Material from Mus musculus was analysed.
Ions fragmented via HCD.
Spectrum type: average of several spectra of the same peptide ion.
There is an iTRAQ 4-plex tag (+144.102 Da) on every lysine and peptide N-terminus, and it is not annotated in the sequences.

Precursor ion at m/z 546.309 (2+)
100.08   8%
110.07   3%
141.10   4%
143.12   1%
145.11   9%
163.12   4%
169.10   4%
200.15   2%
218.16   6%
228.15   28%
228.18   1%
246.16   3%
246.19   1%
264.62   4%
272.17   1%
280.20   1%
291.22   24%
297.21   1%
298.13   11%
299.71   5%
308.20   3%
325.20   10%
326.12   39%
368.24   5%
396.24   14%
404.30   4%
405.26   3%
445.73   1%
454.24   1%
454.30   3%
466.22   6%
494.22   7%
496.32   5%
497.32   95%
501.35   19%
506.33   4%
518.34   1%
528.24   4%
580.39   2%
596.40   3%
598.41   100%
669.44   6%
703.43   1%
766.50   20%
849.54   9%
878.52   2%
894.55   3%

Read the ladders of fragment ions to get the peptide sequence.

Precursor m/z 546.309 at 2+ works out to 1090.603 Da neutral mass.

The y ladder begins at 19.018 (water plus a proton) and is read from the C-terminus:
y1 291.22: +272.20 = K(+144.10)
y2 404.30: +113.08 = L/I
y3 501.35: +97.05 = P
y4 598.41: +97.06 = P
y5 669.44: +71.03 = A
y6 766.50: +97.06 = P
From the final y ion to the whole peptide (MH+): 325.11 = T(+79.97) with the terminal +144.10

Stepping through the b ions from the N-terminus, beginning from a proton (1.007):
b1 326.12: +325.11 = T(+79.97) with the terminal +144.10
b3 494.22: +168.10 = a gap (could be A + P, in either order)

The matching sequence is T[Phospho]PAPPLK, which has a calculated mass of 1090.603 Da. Caveat: nothing in these steps tells L from I.

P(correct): 99%
Peak identities:
y4: 598.41
prec-H3PO4++: 497.32
b1: 326.12
y1: 291.22
y6: 766.50
y3: 501.35
b3-H3PO4: 396.24
a1: 298.13
b2-H3PO4: 325.20
cleaved tag: 145.11
b3: 494.22
y5: 669.44
a3: 466.22
y4++: 299.71
y2: 404.30
internal PA: 169.10
internal PA-CO: 141.10
internal PPL: 308.20
y4-H2O: 580.39
b6-H3PO4: 703.43